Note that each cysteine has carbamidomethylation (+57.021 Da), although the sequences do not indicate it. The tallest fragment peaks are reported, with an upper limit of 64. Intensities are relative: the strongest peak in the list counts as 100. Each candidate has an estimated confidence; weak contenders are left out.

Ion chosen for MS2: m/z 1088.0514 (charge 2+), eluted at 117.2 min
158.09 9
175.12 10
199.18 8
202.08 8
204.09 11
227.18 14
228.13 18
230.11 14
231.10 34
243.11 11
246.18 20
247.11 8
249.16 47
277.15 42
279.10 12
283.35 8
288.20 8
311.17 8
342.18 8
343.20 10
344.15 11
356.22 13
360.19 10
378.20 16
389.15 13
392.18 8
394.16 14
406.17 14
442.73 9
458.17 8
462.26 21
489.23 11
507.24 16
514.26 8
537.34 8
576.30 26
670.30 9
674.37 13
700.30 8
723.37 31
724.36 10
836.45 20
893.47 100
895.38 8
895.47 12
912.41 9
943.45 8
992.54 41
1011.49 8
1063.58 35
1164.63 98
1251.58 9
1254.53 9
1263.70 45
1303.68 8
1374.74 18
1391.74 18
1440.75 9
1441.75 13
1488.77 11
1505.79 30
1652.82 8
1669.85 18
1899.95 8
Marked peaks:
- internal NS, 202.08
- internal QV, 228.13
- internal TE, 231.10
- internal NQ, 243.11
- y(2), 246.18
- a(2), 249.16
- b(2), 277.15
- internal NQV, 342.18
- b(3)-18, 360.19
- b(3), 378.20
- internal TEY, 394.16
- internal YNQ, 406.17
- y(4), 462.26
- b(4)-18, 489.23
- b(4), 507.24
- y(5), 576.30
- b(5), 670.30
- y(6), 723.37
- y(7), 836.45
- y(8), 893.47
- b(7)-17, 895.38
- b(7), 912.41
- y(9), 992.54
- y(10), 1063.58
- y(11), 1164.63
- y(12), 1263.70
- y(13)-17, 1374.74
- y(14)-17, 1488.77
- y(14), 1505.79
Call: YITEYNQVTAVGLFNSEVK - confident, 99%
Modified residues: none
Formula: C99H151N23O32
Monoisotopic mass: 2174.0895 Da
Mass error: -0.6 ppm
Bonds covered: 14 of 18
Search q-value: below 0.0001
Protein match: Endoplasmic reticulum resident protein 27 (LOC127354596, A0A8C4F509)
Species: Dicentrarchus labrax
Neutral mass: 2174.088 Da
Order not fixed by the main ion series: Y1-I2, N6-Q7, S16-E17, V18-K19

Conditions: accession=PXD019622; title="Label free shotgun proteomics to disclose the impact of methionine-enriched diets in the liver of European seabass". Sampled organism(s): Dicentrarchus labrax. The digestion used trypsin. Instrument | Q Exactive.